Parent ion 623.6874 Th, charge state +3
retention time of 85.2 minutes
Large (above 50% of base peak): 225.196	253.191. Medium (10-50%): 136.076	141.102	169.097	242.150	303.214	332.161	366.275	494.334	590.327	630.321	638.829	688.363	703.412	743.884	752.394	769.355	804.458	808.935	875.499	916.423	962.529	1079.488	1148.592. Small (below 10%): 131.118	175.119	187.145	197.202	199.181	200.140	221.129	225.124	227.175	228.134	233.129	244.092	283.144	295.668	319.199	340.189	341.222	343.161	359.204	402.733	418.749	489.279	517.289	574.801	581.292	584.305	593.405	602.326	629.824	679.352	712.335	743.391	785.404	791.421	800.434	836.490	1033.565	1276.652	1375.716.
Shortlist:
1) (+26)-LLLQVQDASATITADKR (80%)
Observed mass: 1868.040 Da
Peak annotations: {"175.119": "y1", "303.214": "y2", "489.279": "y4", "590.327": "y5", "295.668": "y5(2+)", "703.412": "y6", "804.458": "y7", "402.733": "y7(2+)", "875.499": "y8", "962.529": "y9", "1033.565": "y10", "517.289": "y10(2+)", "1148.592": "y11", "574.801": "y11(2+)", "1276.652": "y12", "638.829": "y12(2+)", "1375.716": "y13", "688.363": "y13(2+)", "752.394": "y14(2+)", "808.935": "y15(2+)", "253.191": "b2", "366.275": "b3", "494.334": "b4", "593.405": "b5", "836.490": "b7", "629.824": "y12-18(2+)", "630.321": "y12-17(2+)", "679.352": "y13-18(2+)", "743.391": "y14-18(2+)", "743.884": "y14-17(2+)", "225.196": "a2", "199.181": "int. LL-28", "200.140": "int. QV-28", "227.175": "int. LL", "228.134": "int. QV", "242.150": "int. LQ", "244.092": "int. QD", "343.161": "int. VQD"}

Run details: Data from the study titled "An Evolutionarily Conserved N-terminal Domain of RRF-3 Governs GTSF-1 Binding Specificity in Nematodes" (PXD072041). The study covers Caenorhabditis briggsae and Pristionchus pacificus. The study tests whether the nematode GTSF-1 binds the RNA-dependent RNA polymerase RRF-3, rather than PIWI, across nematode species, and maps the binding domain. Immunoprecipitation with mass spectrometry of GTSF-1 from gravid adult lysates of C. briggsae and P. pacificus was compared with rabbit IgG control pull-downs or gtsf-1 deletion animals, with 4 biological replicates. The sample: material: whole animals (gravid adults); genotype: wild type; treatment: IgG control (rabbit IgG); time: adult; extract: immunoprecipitation. The proteins underwent trypsin digestion. Mass spectrometer Q Exactive Plus, fragmentation HCD.